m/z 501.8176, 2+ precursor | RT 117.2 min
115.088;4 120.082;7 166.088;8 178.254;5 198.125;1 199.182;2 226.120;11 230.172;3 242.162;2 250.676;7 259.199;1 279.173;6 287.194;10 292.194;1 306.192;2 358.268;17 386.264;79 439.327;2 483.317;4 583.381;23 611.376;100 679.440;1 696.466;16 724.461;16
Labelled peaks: y1 +F = 166.088, y2 +L = 279.173, b1 +[TMT6plex]-G = 287.194, b2 +V = 386.264, b3 +P = 483.317, b4 +Q = 611.376, b5 +I = 724.461, a1 = 259.199, a2 = 358.268, a4 = 583.381, a5 = 696.466, internal-PQ-CO = 198.125, internal-PQ = 226.120, immonium F = 120.082, whole tag = 230.172
Call: [TMT6plex]-GVPQILF
Confidence in the match: very high, 99%
Calculated monoisotopic mass: 1001.6113 Da | Precursor error: +9.4 ppm | Matched intensity: 92% | Backbone bonds with an ion: 6 of 6 | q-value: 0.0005 | Measured neutral mass: 1001.621 Da

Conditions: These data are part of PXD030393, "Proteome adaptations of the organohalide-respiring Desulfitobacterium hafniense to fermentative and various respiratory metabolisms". The sample was sourced from Desulfitobacterium hafniense DCB-2. Experimental condition: strain: DCB-2; material: cells; extract: OFF-Gel peptide fraction; fraction: 02. Proteolysis: trypsin. MS2 spectra: HCD, acquired on Orbitrap Fusion Lumos.